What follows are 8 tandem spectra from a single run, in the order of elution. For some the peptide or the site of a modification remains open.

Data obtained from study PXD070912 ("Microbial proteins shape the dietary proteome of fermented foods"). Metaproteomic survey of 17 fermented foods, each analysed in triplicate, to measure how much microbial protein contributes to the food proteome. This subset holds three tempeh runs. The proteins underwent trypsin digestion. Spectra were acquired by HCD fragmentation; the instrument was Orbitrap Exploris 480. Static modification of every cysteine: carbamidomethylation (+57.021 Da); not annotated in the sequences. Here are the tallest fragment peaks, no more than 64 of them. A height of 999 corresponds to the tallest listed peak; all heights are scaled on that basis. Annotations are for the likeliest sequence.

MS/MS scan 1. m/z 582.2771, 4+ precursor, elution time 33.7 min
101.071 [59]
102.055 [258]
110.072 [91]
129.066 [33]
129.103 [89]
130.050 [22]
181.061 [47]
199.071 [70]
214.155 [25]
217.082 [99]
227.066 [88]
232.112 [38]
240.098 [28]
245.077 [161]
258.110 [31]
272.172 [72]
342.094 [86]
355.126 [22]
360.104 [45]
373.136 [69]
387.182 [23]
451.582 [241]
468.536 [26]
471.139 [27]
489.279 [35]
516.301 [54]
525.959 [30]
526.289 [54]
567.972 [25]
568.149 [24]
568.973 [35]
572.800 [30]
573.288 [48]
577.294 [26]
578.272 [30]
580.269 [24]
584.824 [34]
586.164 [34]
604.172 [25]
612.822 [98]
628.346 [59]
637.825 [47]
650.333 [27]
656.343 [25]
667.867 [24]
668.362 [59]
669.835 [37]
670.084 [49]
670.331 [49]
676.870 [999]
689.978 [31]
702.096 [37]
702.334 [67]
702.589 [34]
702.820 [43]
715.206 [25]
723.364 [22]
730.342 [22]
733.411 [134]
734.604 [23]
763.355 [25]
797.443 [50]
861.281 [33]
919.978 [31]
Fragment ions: 516.301 [y9++]; 584.824 [y10++]; 628.346 [y11++]; 676.870 [y12++]; 451.582 [y12+++]; 733.411 [y13++]; 489.279 [y13+++]; 797.443 [y14++]; 656.343 [y17+++]; 245.077 [b2]; 360.104 [b3]; 604.172 [b5]; 861.281 [b7]; 129.103 [y1-H2O]; 667.867 [y12-H2O++]; 668.362 [y12-NH3++]; 227.066 [b2-H2O]; 342.094 [b3-H2O]; 471.139 [b4-H2O]; 586.164 [b5-H2O]; 715.206 [b6-H2O]; 102.055 [a1]; 217.082 [a2]; 240.098 [internal-EQ-H2O]; 258.110 [internal-EQ]; 355.126 [internal-DEQ-H2O]; 373.136 [internal-DEQ]; 101.071 [immonium Q]; 110.072 [immonium H]
Assignment: EDDEDEQIPSHPPRRPSHGK
Probability correct: 90%

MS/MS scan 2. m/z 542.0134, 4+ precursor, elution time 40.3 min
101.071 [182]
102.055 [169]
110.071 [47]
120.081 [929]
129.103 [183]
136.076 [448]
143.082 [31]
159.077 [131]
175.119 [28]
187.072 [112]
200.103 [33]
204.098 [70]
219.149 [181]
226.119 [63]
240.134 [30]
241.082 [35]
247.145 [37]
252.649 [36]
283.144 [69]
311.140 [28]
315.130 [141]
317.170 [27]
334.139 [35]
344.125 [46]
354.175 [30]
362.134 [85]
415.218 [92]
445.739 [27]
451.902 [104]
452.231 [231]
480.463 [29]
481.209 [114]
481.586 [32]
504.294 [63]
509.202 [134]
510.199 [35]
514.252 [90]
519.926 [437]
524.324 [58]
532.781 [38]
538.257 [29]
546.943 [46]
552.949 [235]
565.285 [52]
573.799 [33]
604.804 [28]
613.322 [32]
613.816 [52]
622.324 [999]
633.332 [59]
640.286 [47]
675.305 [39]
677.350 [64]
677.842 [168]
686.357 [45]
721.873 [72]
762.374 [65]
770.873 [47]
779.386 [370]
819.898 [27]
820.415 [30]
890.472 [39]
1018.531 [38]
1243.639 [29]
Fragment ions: 175.119 [y1]; 504.294 [y5]; 252.649 [y5++]; 633.332 [y6]; 317.170 [y6++]; 762.374 [y7]; 890.472 [y8]; 445.739 [y8++]; 1018.531 [y9]; 573.799 [y10++]; 1243.639 [y11]; 622.324 [y11++]; 415.218 [y11+++]; 686.357 [y12++]; 721.873 [y13++]; 481.586 [y13+++]; 779.386 [y14++]; 519.926 [y14+++]; 552.949 [y15+++]; 362.134 [b3]; 509.202 [b4]; 565.285 [y10-NH3++]; 613.322 [y11-H2O++]; 613.816 [y11-NH3++]; 677.350 [y12-H2O++]; 677.842 [y12-NH3++]; 770.873 [y14-NH3++]; 820.415 [y15-NH3++]; 344.125 [b3-H2O]; 102.055 [a1]; 334.139 [a3]; 481.209 [a4]; 159.077 [internal-DA-CO]; 187.072 [internal-DA]; 200.103 [internal-AQ]; 219.149 [internal-FV-CO]; 226.119 [internal-QP]; 247.145 [internal-FV]; 283.144 [internal-YF-CO]; 311.140 [internal-YF]; 315.130 [internal-DAQ]; 354.175 [internal-QPQ]; 101.071 [immonium Q]; 120.081 [immonium F]; 136.076 [immonium Y]
Assignment: ES[-18.0106]YFVDAQPQQKEEGSKGR
Probability correct: 60%
Alternatives: E[-18.0106]SYFVDAQPQQKEEGSKGR 25%

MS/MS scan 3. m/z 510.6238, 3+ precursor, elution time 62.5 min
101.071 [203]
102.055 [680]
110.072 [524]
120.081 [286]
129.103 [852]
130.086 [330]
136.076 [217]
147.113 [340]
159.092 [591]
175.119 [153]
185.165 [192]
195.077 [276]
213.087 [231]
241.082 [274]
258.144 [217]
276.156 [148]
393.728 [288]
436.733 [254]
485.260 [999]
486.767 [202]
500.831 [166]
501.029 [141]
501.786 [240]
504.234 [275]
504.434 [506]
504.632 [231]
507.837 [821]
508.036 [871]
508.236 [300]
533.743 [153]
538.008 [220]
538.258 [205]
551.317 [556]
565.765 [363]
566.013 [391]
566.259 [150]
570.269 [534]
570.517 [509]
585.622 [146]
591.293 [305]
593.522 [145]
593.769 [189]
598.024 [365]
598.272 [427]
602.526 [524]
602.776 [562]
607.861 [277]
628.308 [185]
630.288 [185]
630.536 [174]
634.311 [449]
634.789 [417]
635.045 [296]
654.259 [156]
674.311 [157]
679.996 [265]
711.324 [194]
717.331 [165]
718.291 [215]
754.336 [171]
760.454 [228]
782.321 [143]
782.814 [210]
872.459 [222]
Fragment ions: 175.119 [y1]; 501.786 [y8++]; 551.317 [y9++]; 607.861 [y10++]; 102.055 [a1]; 101.071 [immonium Q]
Assignment: ESVIVEISKEQIR
Probability correct: 50%

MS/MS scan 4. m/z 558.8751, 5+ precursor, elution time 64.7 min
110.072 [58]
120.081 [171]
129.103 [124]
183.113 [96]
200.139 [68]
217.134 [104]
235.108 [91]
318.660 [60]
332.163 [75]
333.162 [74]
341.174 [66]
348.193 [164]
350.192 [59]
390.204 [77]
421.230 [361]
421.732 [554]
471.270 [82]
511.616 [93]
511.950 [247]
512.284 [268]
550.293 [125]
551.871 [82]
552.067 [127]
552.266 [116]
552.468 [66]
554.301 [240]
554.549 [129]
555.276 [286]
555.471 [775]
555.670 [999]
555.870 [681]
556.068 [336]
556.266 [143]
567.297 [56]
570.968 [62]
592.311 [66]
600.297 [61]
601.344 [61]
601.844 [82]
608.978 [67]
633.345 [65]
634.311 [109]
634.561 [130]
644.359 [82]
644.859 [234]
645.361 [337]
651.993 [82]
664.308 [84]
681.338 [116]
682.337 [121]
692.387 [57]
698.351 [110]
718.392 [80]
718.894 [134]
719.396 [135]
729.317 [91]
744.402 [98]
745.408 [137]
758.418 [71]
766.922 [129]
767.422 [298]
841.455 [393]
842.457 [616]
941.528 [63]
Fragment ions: none
Assignment: unknown

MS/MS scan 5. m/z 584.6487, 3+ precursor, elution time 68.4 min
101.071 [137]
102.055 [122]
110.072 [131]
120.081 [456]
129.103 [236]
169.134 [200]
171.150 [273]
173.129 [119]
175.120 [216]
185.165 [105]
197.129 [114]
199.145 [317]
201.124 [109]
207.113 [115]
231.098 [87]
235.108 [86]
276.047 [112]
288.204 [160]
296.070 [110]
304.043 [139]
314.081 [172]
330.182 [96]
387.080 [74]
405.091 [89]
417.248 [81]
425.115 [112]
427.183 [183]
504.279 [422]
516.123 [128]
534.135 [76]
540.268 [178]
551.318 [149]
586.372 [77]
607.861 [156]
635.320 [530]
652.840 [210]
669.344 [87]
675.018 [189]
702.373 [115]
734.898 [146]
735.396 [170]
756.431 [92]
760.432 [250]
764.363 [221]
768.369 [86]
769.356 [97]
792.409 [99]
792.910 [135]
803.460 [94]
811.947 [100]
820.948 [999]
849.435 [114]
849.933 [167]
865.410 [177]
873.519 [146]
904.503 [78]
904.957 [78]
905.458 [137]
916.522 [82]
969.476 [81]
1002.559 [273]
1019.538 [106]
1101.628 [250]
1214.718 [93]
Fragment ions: 803.460 [y8]; 904.503 [y9]; 1019.538 [y10]; 652.840 [y13++]; 702.373 [y14++]; 235.108 [b2]; 504.279 [b5]; 129.103 [y1-H2O]; 201.124 [y2-NH3]; 330.182 [b3-H2O]; 207.113 [a2]; 102.055 [immonium E]; 120.081 [immonium F]
Assignment: FSLVGEVDTGAIEKSAK isolated at M+1
Probability correct: 90%

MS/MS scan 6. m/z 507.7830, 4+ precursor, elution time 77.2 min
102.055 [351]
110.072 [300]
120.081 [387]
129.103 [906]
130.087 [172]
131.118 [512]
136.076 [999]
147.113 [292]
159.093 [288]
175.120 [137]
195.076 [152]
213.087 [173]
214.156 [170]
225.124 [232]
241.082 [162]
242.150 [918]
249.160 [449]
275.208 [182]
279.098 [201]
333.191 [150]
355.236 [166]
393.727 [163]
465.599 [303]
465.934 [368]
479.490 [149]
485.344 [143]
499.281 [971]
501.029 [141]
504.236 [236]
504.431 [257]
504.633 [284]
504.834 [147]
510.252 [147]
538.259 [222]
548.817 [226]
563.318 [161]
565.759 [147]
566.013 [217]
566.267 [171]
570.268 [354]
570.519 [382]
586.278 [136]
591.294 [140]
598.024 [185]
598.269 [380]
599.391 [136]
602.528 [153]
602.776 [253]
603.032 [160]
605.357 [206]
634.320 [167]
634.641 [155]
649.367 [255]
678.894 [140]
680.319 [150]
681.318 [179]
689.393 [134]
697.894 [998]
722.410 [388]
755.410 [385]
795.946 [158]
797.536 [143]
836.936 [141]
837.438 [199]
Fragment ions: 147.113 [y1]; 275.208 [y2]; 485.344 [y4]; 599.391 [y5]; 797.536 [y7]; 649.367 [y11++]; 697.894 [y12++]; 465.599 [y12+++]; 755.410 [y13++]; 836.936 [y14++]; 242.150 [b2]; 355.236 [b3]; 129.103 [y1-H2O]; 130.087 [y1-NH3]; 225.124 [b2-NH3]; 214.156 [a2]; 102.055 [immonium E]; 110.072 [immonium H]; 120.081 [immonium F]; 136.076 [immonium Y]; 465.934 [y12+++ M+1]; 837.438 [y14++ M+1]
Assignment: LQLYDPSEFHVVNPLKK isolated at M+1
Probability correct: 99%

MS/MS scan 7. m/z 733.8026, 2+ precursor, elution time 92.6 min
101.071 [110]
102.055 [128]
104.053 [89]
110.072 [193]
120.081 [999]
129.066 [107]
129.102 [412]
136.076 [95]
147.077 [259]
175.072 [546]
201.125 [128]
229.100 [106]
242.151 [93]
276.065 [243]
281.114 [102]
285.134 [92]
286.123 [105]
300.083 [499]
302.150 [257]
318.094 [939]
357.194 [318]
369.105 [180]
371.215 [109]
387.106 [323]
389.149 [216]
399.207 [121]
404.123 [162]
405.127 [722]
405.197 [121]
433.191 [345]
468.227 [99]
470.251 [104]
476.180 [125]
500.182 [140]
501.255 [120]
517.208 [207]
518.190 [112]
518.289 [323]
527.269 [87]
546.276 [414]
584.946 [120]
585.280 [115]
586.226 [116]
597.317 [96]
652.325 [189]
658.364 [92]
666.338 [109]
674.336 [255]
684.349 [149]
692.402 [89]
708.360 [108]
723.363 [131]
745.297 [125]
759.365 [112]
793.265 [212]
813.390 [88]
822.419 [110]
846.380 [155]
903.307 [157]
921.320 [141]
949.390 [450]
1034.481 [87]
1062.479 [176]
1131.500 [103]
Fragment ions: 318.094 [y3]; 405.127 [y4]; 793.265 [y7]; 921.320 [y8]; 302.150 [b3]; 433.191 [b4]; 546.276 [b5]; 674.336 [b6]; 949.390 [b8]; 1062.479 [b9]; 300.083 [y3-H2O]; 903.307 [y8-H2O]; 1131.500 [b10-H2O]; 405.197 [a4]; 1034.481 [a9]; 201.125 [internal-LS]; 229.100 [internal-PM]; 242.151 [internal-IQ]; 276.065 [internal-CD]; 286.123 [internal-GPM]; 389.149 [internal-CDL]; 399.207 [internal-GPMI]; 404.123 [internal-QCD]; 476.180 [internal-CDLS]; 517.208 [internal-IQCD]; 745.297 [internal-PMIQCD]; 101.071 [immonium Q]; 104.053 [immonium M]; 120.081 [immonium F]
Assignment: FGPMIQCDLSS[-18.0106]DD
Probability correct: 40%
Alternatives: FGPMIQCDLSSDD[-18.0106] 25%; FGPMIQCDLSSD[-18.0106]D 25%

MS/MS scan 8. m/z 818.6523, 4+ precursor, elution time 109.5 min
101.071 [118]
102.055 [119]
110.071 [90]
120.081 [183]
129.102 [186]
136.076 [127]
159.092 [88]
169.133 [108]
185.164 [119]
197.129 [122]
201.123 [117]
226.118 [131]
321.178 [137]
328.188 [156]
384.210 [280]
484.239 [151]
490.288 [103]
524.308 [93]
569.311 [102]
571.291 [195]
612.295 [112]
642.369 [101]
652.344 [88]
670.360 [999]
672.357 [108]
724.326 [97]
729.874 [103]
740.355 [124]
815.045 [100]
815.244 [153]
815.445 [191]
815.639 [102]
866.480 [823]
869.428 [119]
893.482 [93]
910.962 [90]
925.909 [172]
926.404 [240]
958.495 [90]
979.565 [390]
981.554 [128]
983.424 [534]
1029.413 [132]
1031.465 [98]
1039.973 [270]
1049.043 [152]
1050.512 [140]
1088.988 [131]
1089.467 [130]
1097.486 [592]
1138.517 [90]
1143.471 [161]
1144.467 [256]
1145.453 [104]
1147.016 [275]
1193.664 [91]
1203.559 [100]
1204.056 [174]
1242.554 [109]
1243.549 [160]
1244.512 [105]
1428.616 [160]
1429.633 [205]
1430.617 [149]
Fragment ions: 321.178 [y3]; 484.239 [y4]; 612.295 [y5]; 740.355 [y6]; 1143.471 [y9]; 1242.554 [y10]; 1428.616 [y11]; 925.909 [y15++]; 983.424 [y16++]; 1039.973 [y17++]; 1097.486 [y18++]; 1147.016 [y19++]; 1203.559 [y20++]; 571.291 [b5]; 670.360 [b6]; 866.480 [b8]; 979.565 [b9]; 1193.664 [b11]; 129.102 [y1-H2O]; 1031.465 [y17-NH3++]; 1138.517 [y19-NH3++]; 652.344 [b6-H2O]; 642.369 [a6]; 169.133 [internal-VP-CO]; 197.129 [internal-VP]; 328.188 [internal-LVD]; 524.308 [internal-PVLVD]; 569.311 [internal-PLMQV]; 101.071 [immonium Q]; 102.055 [immonium E]; 110.071 [immonium H]; 136.076 [immonium Y]; 159.092 [immonium W]; 926.404 [y15++ M+1]; 1204.056 [y20++ M+1]; 1243.549 [y10 M+1]
Assignment: TPLMQVPVLVDLN[+0.9840]GN[+0.9840]HLWVNCEQQYSSK
Probability correct: 90%